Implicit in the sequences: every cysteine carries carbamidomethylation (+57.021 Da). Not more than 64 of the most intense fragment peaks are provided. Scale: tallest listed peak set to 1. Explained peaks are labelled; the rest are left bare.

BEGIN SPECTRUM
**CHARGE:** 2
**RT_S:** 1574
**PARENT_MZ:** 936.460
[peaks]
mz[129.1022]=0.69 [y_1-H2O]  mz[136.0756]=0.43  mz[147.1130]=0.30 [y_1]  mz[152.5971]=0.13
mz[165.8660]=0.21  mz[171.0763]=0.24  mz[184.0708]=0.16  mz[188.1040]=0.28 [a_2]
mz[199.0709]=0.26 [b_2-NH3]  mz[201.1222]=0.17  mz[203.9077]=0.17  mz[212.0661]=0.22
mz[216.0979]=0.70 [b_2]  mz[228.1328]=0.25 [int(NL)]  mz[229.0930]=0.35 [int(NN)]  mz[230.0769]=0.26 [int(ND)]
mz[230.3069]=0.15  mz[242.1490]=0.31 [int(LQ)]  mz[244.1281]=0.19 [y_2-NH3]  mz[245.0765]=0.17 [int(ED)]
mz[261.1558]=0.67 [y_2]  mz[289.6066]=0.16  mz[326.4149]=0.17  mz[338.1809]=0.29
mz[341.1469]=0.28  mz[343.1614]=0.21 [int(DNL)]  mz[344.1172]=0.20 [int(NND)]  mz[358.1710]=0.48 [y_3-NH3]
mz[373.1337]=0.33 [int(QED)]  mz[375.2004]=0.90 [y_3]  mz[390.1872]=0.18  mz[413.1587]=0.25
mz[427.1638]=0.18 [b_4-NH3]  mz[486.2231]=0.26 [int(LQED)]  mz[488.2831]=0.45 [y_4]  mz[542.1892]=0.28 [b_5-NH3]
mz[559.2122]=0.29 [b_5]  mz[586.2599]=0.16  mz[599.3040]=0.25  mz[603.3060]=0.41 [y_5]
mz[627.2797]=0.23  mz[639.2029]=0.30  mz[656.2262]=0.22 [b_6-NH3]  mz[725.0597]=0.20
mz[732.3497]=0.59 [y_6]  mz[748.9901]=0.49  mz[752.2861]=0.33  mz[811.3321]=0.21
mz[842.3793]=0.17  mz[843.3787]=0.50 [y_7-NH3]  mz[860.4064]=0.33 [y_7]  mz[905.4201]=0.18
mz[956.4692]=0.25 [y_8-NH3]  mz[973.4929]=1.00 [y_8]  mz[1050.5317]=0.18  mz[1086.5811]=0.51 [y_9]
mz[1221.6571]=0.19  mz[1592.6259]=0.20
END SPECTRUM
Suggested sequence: NTNNDNLILQEDINNK
Conf.: secure
Lower-ranked matches: none in contention
Elemental formula: C76H126N24O31; Calculated monoisotopic mass: 1870.9021 Da; Matched intensity: 65%; Backbone bonds with an ion: 11 of 15; Protein: Uncharacterized protein (PF3D7_0726400, C0H4P4); Taxon: Plasmodium falciparum; Neutral mass: 1870.905 Da

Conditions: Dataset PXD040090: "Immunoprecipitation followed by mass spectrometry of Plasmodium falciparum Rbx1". Sample species: Plasmodium falciparum 3D7. The enzyme used for digestion was trypsin. Instrument: Q Exactive HF (fragmentation by HCD).